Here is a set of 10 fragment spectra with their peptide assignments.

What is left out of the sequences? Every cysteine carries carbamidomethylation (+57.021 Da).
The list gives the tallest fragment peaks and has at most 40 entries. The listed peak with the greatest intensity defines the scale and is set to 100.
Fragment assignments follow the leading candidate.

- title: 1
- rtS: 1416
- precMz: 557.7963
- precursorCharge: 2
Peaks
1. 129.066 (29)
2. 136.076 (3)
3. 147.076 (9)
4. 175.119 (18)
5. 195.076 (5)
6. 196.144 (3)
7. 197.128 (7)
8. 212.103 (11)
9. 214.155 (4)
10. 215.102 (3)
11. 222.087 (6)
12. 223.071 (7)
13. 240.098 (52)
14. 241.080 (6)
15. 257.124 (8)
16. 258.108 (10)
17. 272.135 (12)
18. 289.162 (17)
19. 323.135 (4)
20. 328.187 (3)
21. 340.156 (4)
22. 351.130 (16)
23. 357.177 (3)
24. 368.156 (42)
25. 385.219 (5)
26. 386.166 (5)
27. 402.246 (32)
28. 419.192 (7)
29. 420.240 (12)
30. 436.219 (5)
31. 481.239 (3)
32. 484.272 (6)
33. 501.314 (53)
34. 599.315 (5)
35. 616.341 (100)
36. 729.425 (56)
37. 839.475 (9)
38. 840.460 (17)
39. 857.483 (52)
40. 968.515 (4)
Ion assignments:
| m/z | ion |
|---|---|
| 175.119 | y1 |
| 215.102 | internal DV |
| 240.098 | b2-H2O |
| 241.080 | b2-NH3 |
| 257.124 | internal QQ |
| 258.108 | b2 |
| 272.135 | y2-NH3 |
| 289.162 | y2 |
| 328.187 | internal IDV |
| 357.177 | internal QID |
| 368.156 | b3-H2O |
| 385.219 | y3-NH3 |
| 386.166 | b3 |
| 402.246 | y3 |
| 420.240 | y7-H2O²⁺ |
| 481.239 | b4-H2O |
| 484.272 | y8-H2O²⁺ |
| 501.314 | y4 |
| 599.315 | y5-NH3 |
| 616.341 | y5 |
| 729.425 | y6 |
| 839.475 | y7-H2O |
| 840.460 | y7-NH3 |
| 857.483 | y7 |
| 968.515 | y8-NH3 |
Best hit: EQQIDVINR
Conf.: almost certain, 99%
Elemental formula: C46H79N15O17
Explained intensity: 82%
Backbone bonds with an ion: 7 of 8
Residues whose order the peaks leave open: E1-Q2

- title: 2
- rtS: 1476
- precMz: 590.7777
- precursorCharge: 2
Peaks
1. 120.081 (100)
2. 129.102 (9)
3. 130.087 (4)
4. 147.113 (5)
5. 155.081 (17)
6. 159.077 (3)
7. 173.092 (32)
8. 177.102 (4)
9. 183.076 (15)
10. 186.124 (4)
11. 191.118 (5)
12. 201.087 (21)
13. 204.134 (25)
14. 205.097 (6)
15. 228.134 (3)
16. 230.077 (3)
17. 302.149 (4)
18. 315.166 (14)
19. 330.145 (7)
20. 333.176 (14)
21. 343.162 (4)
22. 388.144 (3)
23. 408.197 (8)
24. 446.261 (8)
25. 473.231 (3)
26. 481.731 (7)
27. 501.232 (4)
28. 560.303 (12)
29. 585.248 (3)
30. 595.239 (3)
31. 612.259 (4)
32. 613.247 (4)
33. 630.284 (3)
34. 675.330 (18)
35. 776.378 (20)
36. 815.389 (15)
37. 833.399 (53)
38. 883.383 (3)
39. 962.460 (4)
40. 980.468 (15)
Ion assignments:
| m/z | ion |
|---|---|
| 120.081 | imm. F |
| 129.102 | y1-H2O |
| 130.087 | y1-NH3 |
| 147.113 | y1 |
| 159.077 | internal GT |
| 173.092 | a2 |
| 177.102 | internal FG-CO |
| 183.076 | b2-H2O |
| 186.124 | y2-H2O |
| 201.087 | b2 |
| 204.134 | y2 |
| 205.097 | internal FG |
| 228.134 | internal NL |
| 230.077 | internal DN |
| 315.166 | y3-H2O |
| 330.145 | b3-H2O |
| 333.176 | y3 |
| 343.162 | internal DNL |
| 388.144 | internal GTDN |
| 408.197 | y8-H2O²⁺ |
| 446.261 | y4 |
| 481.731 | y9-H2O²⁺ |
| 560.303 | y5 |
| 675.330 | y6 |
| 776.378 | y7 |
| 815.389 | y8-H2O |
| 833.399 | y8 |
| 962.460 | y9-H2O |
| 980.468 | y9 |
Best hit: EAFGTDNLEGK
Conf.: almost certain, 99%
Elemental formula: C50H77N13O20
Explained intensity: 89%
Backbone bonds with an ion: 9 of 10
Residues whose order the peaks leave open: E1-A2

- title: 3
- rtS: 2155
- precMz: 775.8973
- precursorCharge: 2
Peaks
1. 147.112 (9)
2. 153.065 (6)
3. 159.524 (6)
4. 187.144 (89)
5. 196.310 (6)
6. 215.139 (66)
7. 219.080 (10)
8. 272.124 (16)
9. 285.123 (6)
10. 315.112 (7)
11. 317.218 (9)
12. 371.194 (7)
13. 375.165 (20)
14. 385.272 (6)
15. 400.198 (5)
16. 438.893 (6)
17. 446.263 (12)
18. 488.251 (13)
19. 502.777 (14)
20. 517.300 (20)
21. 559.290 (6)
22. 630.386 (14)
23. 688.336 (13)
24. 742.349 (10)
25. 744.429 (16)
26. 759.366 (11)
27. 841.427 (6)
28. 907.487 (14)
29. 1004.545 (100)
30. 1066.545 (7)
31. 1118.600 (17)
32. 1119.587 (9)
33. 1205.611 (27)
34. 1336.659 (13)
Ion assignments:
| m/z | ion |
|---|---|
| 147.112 | y1 |
| 187.144 | a2 |
| 215.139 | b2 |
| 219.080 | internal MS |
| 272.124 | internal AEA |
| 317.218 | y3 |
| 371.194 | internal AEAV |
| 375.165 | internal NPY |
| 446.263 | y4 |
| 488.251 | internal PYNI |
| 502.777 | y9²⁺ |
| 517.300 | y5 |
| 559.290 | internal PYNIA |
| 630.386 | y6 |
| 688.336 | internal PYNIAE |
| 744.429 | y7 |
| 907.487 | y8 |
| 1004.545 | y9 |
| 1118.600 | y10 |
| 1205.611 | y11 |
| 1336.659 | y12 |
Best hit: TLMSNPYNIAEAVK
Conf.: almost certain, 99%
Elemental formula: C68H111N17O22S
Explained intensity: 85%
Backbone bonds with an ion: 11 of 13
Residues whose order the peaks leave open: T1-L2, A12-V13

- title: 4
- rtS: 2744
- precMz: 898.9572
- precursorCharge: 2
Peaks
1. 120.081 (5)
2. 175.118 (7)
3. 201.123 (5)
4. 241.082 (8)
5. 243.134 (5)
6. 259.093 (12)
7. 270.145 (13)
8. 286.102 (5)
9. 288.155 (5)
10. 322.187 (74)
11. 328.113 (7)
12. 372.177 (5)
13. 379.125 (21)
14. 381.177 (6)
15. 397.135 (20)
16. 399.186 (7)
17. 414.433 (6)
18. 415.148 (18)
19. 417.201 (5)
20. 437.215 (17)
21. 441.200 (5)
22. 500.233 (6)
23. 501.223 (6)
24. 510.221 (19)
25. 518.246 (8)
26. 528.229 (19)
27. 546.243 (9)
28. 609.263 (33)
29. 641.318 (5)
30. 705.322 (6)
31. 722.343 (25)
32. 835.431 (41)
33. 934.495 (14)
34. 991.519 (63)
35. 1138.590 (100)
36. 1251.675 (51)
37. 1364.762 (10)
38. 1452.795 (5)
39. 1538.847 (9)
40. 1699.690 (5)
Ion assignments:
| m/z | ion |
|---|---|
| 120.081 | imm. F |
| 175.118 | y1 |
| 201.123 | internal SL |
| 241.082 | b2-H2O |
| 259.093 | b2 |
| 270.145 | internal SSL-H2O |
| 288.155 | internal SSL |
| 322.187 | y2 |
| 328.113 | b3-H2O |
| 415.148 | b4-H2O |
| 417.201 | internal ESSL |
| 437.215 | y3 |
| 518.246 | a5 |
| 528.229 | b5-H2O |
| 546.243 | b5 |
| 609.263 | y5 |
| 641.318 | b6-H2O |
| 705.322 | y6-NH3 |
| 722.343 | y6 |
| 835.431 | y7 |
| 934.495 | y8 |
| 991.519 | y9 |
| 1138.590 | y10 |
| 1251.675 | y11 |
| 1364.762 | y12 |
| 1538.847 | y14 |
Best hit: EESSLIFGVLIGDDFR
Conf.: almost certain, 99%
Elemental formula: C81H125N19O27
Explained intensity: 82%
Backbone bonds with an ion: 12 of 15
Residues whose order the peaks leave open: G12-D13

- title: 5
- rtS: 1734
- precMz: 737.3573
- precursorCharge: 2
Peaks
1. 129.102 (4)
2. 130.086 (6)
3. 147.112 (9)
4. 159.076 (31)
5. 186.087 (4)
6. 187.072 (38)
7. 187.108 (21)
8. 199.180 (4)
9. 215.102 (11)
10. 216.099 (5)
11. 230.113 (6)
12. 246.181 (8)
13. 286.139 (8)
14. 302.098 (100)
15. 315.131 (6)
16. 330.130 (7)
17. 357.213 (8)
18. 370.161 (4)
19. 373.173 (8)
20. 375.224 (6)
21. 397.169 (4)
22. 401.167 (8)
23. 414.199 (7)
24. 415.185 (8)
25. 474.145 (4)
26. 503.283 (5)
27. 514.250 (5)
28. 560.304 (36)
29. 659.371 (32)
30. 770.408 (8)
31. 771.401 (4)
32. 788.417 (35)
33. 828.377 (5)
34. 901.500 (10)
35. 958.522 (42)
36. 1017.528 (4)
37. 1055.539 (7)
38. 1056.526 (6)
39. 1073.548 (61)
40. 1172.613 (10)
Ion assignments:
| m/z | ion |
|---|---|
| 129.102 | y1-H2O |
| 130.086 | y1-NH3 |
| 147.112 | y1 |
| 159.076 | a2 |
| 186.087 | internal GQ |
| 187.072 | b2 |
| 187.108 | internal DV-CO |
| 215.102 | internal DV |
| 246.181 | y2 |
| 286.139 | internal ADV |
| 302.098 | b3 |
| 315.131 | internal GQE |
| 330.130 | internal DVD |
| 357.213 | y3-H2O |
| 373.173 | a4 |
| 375.224 | y3 |
| 401.167 | b4 |
| 414.199 | internal EVGQ |
| 415.185 | internal DGLE |
| 503.283 | y4 |
| 560.304 | y5 |
| 659.371 | y6 |
| 770.408 | y7-H2O |
| 788.417 | y7 |
| 901.500 | y8 |
| 958.522 | y9 |
| 1055.539 | y10-H2O |
| 1056.526 | y10-NH3 |
| 1073.548 | y10 |
| 1172.613 | y11 |
Best hit: DADVDGLEVGQEVK
Conf.: almost certain, 99%
Elemental formula: C61H100N16O26
Explained intensity: 92%
Backbone bonds with an ion: 12 of 13
Residues whose order the peaks leave open: D1-A2

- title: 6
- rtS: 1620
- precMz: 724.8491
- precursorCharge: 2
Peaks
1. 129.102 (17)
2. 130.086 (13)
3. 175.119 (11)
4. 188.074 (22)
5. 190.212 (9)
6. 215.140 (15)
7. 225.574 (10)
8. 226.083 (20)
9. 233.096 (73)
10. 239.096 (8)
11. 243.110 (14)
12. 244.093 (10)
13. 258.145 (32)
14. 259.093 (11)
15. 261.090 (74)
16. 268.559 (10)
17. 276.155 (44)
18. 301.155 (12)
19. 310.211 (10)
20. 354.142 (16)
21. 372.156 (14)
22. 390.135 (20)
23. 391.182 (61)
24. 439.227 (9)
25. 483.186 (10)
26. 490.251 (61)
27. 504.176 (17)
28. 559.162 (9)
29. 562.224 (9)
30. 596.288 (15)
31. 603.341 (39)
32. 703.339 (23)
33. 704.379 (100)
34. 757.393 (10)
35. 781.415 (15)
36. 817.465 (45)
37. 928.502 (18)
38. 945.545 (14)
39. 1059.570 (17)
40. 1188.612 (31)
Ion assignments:
| m/z | ion |
|---|---|
| 129.102 | y1-H2O |
| 130.086 | y1-NH3 |
| 215.140 | internal IT |
| 226.083 | internal EN-H2O |
| 233.096 | a2 |
| 243.110 | internal NQ |
| 244.093 | internal EN |
| 258.145 | y2-H2O |
| 259.093 | internal EE |
| 261.090 | b2 |
| 276.155 | y2 |
| 390.135 | b3 |
| 391.182 | y3 |
| 490.251 | y4 |
| 504.176 | b4 |
| 603.341 | y5 |
| 704.379 | y6 |
| 817.465 | y7 |
| 928.502 | y8-NH3 |
| 1059.570 | y9 |
| 1188.612 | y10 |
Best hit: MEENQITIVDEK
Conf.: almost certain, 99%
Elemental formula: C60H101N15O24S
Explained intensity: 76%
Backbone bonds with an ion: 9 of 11
Residues whose order the peaks leave open: M1-E2, E11-K12

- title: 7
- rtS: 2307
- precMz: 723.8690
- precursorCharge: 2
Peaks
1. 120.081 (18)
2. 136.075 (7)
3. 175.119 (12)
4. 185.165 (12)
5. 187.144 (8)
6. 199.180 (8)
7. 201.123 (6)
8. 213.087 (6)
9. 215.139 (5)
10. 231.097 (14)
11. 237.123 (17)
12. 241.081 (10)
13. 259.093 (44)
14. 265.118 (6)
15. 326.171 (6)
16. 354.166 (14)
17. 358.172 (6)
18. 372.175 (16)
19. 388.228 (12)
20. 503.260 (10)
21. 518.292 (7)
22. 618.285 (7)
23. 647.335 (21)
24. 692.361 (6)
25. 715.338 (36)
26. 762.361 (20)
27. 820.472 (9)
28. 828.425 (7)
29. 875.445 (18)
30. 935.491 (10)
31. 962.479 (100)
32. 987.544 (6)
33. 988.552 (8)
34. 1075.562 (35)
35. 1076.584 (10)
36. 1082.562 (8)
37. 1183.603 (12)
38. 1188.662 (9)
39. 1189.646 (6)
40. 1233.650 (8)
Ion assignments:
| m/z | ion |
|---|---|
| 175.119 | y1 |
| 187.144 | internal LT-CO |
| 201.123 | internal IS |
| 215.139 | internal LT |
| 231.097 | a2 |
| 241.081 | b2-H2O |
| 259.093 | b2 |
| 354.166 | b3-H2O |
| 372.175 | b3 |
| 518.292 | y4 |
| 647.335 | y5 |
| 762.361 | y6 |
| 875.445 | y7 |
| 962.479 | y8 |
| 1075.562 | y9 |
Best hit: EELISLDELTER
Conf.: almost certain, 99%
Elemental formula: C61H103N15O25
Explained intensity: 57%
Backbone bonds with an ion: 8 of 11
Residues whose order the peaks leave open: L9-E11

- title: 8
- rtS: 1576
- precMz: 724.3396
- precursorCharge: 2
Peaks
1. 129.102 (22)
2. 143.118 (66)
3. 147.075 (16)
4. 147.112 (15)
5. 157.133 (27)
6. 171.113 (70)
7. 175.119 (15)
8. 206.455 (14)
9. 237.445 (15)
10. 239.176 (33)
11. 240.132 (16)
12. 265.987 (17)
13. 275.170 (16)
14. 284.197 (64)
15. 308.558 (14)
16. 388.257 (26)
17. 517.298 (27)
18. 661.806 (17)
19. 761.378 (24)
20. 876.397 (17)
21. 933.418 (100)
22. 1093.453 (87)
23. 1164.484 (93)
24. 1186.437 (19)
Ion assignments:
| m/z | ion |
|---|---|
| 129.102 | y1-H2O |
| 143.118 | a2 |
| 147.112 | y1 |
| 171.113 | b2 |
| 275.170 | y2 |
| 284.197 | b3 |
| 388.257 | y3 |
| 517.298 | y4 |
| 761.378 | y6 |
| 876.397 | y7 |
| 933.418 | y8 |
| 1093.453 | y9 |
| 1164.484 | y10 |
Best hit: GIIACGDDEELQK
Conf.: almost certain, 99%
Elemental formula: C59H98N16O24S
Explained intensity: 76%
Backbone bonds with an ion: 10 of 12
Residues whose order the peaks leave open: G1-I2, D8-E9

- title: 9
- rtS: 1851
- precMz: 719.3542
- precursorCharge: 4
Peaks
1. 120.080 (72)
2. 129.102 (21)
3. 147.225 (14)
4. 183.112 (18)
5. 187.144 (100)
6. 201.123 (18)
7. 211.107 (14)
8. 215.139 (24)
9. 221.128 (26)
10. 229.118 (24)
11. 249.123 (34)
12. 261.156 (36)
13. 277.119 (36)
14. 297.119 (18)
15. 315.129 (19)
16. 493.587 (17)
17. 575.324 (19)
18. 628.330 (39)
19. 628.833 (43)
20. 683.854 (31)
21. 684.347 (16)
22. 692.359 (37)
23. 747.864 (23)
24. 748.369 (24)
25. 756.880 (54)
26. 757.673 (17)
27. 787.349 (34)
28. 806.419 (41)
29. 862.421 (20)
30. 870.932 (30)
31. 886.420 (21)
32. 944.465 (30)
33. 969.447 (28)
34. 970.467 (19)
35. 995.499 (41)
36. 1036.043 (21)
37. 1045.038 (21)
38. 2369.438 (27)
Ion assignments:
| m/z | ion |
|---|---|
| 120.080 | imm. F |
| 129.102 | y1-H2O |
| 183.112 | internal VT-H2O |
| 187.144 | a2 |
| 201.123 | internal VT |
| 211.107 | internal EV-H2O |
| 215.139 | b2 |
| 221.128 | internal TF-CO |
| 229.118 | internal EV |
| 249.123 | internal TF |
| 261.156 | y2 |
| 277.119 | internal FE |
| 297.119 | internal EGQ-H2O |
| 315.129 | internal EGQ |
| 575.324 | y5 |
| 628.330 | y12²⁺ |
| 628.833 | y12²⁺ iso1 |
| 683.854 | y13-NH3²⁺ |
| 692.359 | y13²⁺ |
| 747.864 | y14-H2O²⁺ |
| 748.369 | y14-NH3²⁺ |
| 756.880 | y14²⁺ |
| 787.349 | b7 |
| 806.419 | y15²⁺ |
| 862.421 | y16-NH3²⁺ |
| 870.932 | y16²⁺ |
| 886.420 | b8 |
| 944.465 | y17²⁺ |
| 969.447 | b9-H2O |
Best hit: TLEEGQEVTFEVEQGNRGPQATNVNK
Conf.: highly likely, 90%
Elemental formula: C120H192N36O46
Explained intensity: 83%
Backbone bonds with an ion: 11 of 25
Residues whose order the peaks leave open: T1-L2, E3-E7, G15-A21, T22-V24, N25-K26

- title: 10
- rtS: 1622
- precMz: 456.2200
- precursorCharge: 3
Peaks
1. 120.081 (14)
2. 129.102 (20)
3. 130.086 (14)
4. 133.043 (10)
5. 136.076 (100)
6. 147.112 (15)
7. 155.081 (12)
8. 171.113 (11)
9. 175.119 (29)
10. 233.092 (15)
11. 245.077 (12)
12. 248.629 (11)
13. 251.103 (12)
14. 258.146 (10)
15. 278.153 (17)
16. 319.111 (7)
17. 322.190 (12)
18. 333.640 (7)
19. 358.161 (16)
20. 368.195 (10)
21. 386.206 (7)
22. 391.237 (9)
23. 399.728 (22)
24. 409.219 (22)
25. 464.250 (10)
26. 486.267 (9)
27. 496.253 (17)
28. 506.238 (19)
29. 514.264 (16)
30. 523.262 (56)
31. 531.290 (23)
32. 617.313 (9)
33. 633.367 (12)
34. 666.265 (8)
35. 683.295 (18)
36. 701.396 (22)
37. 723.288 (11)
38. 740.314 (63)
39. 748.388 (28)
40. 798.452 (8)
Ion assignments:
| m/z | ion |
|---|---|
| 120.081 | imm. F |
| 133.043 | imm. C(cam) |
| 171.113 | b2 |
| 175.119 | y1 |
| 258.146 | internal SGL |
| 322.190 | y2 |
| 333.640 | y5-NH3²⁺ |
| 386.206 | internal QSGL |
| 409.219 | y3 |
| 486.267 | a6 |
| 496.253 | b6-H2O |
| 506.238 | y4-NH3 |
| 514.264 | b6 |
| 523.262 | y4 |
| 666.265 | y5-NH3 |
| 683.295 | y5 |
| 723.288 | y6-NH3 |
| 740.314 | y6 |
Best hit: IGAQSGLGCNSFR
Conf.: highly likely, 90%
Elemental formula: C56H91N19O19S
Explained intensity: 46%
Backbone bonds with an ion: 8 of 12
Taxon: Homo sapiens
Residues whose order the peaks leave open: I1-G2, A3-G6

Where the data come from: The protease used was trypsin. MS2 spectra: HCD, acquired on Q Exactive HF.